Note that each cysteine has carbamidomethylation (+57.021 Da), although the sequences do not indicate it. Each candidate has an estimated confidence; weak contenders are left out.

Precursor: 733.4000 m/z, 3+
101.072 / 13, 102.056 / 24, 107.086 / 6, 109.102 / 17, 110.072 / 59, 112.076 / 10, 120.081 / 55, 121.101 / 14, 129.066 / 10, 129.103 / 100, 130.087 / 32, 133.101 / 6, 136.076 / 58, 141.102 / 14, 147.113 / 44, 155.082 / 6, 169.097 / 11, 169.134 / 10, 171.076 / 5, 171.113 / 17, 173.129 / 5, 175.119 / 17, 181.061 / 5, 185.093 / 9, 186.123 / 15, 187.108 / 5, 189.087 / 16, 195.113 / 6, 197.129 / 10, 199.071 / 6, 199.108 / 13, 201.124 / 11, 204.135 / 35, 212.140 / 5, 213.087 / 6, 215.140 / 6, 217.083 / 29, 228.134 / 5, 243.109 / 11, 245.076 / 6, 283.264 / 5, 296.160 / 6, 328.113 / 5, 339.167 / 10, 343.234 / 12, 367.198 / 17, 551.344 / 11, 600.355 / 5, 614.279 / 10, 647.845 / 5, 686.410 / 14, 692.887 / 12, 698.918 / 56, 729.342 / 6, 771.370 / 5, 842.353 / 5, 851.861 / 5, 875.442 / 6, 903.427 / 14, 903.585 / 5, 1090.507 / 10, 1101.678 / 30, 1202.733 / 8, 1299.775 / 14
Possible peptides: {"SEIN(deam)QQTPPTPTPRPPLPVK": "35%", "SEINQQ(deam)TPPTPTPRPPLPVK": "25%", "SEINQ(deam)QTPPTPTPRPPLPVK": "20%", "SEINQQTPPTPTPRPPLPVK picked at isotope +1": "10%"}
From protein: Phosphatidylinositol 3,4,5-trisphosphate 5-phosphatase 1 (INPP5D, Q92835); Protein's organism: Homo sapiens
Identified fragments (best match): immonium Q = 101.072, immonium E = 102.056, y1-H2O = 129.103, y1-NH3 = 130.087, y1 = 147.113, a2 = 189.087, b2-H2O = 199.071, b2 = 217.083, internal TPP = 296.160, y3 = 343.234, y10++ = 551.344, y13++ = 698.918, y8 = 903.585, y10 = 1101.678, y11 = 1202.733, y12 = 1299.775

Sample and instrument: Derived from Homo sapiens. The sample: material: peripheral blood mononuclear cells; treatment: inflammatory stimulation; extract: nuclear proteins; method: Q Exactive LC-MS/MS. Digestion was done with trypsin. The method of fragmentation was HCD.